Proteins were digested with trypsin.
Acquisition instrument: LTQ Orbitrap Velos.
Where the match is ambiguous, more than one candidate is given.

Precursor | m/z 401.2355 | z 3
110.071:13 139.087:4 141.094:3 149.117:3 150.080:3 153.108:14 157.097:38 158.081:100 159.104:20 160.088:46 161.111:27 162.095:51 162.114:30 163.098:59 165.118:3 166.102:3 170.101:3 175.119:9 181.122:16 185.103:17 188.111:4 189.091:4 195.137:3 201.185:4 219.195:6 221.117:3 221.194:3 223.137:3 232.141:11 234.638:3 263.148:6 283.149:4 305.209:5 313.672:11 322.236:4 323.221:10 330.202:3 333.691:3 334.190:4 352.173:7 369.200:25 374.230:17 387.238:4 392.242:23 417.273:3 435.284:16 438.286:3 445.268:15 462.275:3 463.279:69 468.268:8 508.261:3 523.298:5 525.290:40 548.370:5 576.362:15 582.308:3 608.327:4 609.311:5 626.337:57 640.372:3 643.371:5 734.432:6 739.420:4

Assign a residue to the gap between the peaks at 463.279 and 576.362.
For a gap of 113.083, the match is leucine or isoleucine (L/I), with residue mass 113.084.

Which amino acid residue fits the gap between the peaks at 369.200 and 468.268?
A gap of 99.068 fits valine (V), residue mass 99.068.

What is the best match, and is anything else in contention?
(itraq8)-SAITGVHGR
Certainty: near certain

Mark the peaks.
110.071 [immonium H]; 157.097 [GV internal]; 175.119 [y1]; 185.103 [y3(2+)]; 232.141 [y2]; 234.638 [y4(2+)]; 263.148 [y5(2+)]; 313.672 [y6(2+)]; 352.173 [y3-NH3]; 369.200 [y3]; 392.242 [b1]; 435.284 [a2]; 445.268 [b2-H2O]; 463.279 [b2]; 468.268 [y4]; 508.261 [y5-NH3]; 525.290 [y5]; 548.370 [a3]; 576.362 [b3]; 608.327 [y6-H2O]; 609.311 [y6-NH3]; 626.337 [y6]; 734.432 [b5]; 739.420 [y7]

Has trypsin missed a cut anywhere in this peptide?
Missed sites: 0.

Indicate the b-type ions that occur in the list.
b1, b2, b3 and b5.

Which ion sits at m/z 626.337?
The peak at m/z 626.337 belongs to y6, i.e. the last 6 residues (TGVHGR), charge 1+.

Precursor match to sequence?
Against the calculated m/z of 401.2367, the error is -2.9 ppm.